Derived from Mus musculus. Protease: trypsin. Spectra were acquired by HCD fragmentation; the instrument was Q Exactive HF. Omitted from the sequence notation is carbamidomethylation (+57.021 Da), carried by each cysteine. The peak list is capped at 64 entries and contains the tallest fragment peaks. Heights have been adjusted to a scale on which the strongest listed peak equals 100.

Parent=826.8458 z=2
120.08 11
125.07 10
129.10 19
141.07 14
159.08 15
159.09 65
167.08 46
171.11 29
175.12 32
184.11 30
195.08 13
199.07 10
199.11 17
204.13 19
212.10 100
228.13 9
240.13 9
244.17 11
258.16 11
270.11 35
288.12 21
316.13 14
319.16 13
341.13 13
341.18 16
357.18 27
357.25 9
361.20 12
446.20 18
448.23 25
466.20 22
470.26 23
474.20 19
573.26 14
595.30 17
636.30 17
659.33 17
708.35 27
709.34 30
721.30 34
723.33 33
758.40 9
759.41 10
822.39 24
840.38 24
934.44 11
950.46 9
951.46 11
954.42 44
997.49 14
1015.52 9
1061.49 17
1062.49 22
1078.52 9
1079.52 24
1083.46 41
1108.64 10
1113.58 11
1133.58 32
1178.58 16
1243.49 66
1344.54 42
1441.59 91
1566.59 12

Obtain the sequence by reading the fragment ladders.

The precursor ion at m/z 826.8458 carries charge 2+, so its neutral mass is 1651.677 Da.

Reading the y ions from the C-terminus, with water plus a proton (19.018) as the start:
y1 175.12: +156.10 = R
y2 361.20: +186.08 = W
y3 448.23: +87.03 = S
y4 595.30: +147.07 = F
y5 709.34: +114.04 = N
y6 840.38: +131.04 = M
y7 954.42: +114.04 = N
y8 1083.46: +129.04 = E
y9 1243.49: +160.03 = C(+57.02)
y10 1344.54: +101.05 = T
y11 1441.59: +97.05 = P
From the final y ion to the whole peptide (MH+): 211.09 = possibly N + P (order not shown)

These singly charged ions give only part of the sequence: [211.09]PTCENMNFSWR.

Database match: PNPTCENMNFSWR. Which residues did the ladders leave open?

The gap of 211.09 is PN, calculated 211.096.
Calculated mass 1651.687 Da; observed 1651.677 Da.

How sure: 99%
Interpreted peaks:
mz,ion
120.08,F immonium
159.09,W immonium
171.11,PT-CO internal
175.12,y1
184.11,a2
195.08,b2-NH3
199.11,PT internal
212.10,b2
361.20,y2
448.23,y3
595.30,y4
709.34,y5
721.30,y11^2+
840.38,y6
954.42,y7
1083.46,y8
1243.49,y9
1344.54,y10
1441.59,y11